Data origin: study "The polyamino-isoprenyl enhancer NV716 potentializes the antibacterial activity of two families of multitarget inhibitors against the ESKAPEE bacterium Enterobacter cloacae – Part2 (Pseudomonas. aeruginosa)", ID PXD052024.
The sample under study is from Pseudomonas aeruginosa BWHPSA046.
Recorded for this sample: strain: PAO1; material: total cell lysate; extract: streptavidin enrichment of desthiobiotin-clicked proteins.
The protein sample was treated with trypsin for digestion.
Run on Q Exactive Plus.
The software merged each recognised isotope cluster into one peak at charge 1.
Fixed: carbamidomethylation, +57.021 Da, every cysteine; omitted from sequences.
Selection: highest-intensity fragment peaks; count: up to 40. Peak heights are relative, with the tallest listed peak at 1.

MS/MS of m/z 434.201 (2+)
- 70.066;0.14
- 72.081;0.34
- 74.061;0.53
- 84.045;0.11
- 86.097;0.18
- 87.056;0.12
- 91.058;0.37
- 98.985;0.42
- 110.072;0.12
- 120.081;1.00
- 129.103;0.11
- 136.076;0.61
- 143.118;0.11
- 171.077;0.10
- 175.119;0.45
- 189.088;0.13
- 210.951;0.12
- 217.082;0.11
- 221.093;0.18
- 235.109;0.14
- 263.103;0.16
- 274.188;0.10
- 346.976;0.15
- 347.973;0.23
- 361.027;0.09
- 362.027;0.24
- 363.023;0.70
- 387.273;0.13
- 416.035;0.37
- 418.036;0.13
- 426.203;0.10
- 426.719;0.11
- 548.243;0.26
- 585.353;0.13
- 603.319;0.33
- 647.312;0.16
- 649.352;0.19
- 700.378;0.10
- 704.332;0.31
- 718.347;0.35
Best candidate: YGVDNSGR
Conf.: firm
Next best: none close
Protein: DNA polymerase III subunit epsilon (dnaQ, G3XD54)
Residues the ladder does not order: D4-G7
Peak annotations: 72.081 [immonium V] | 87.056 [immonium N] | 136.076 [immonium Y] | 175.119 [y1] | 221.093 [b2] | 548.243 [y5] | 647.312 [y6] | 704.332 [y7]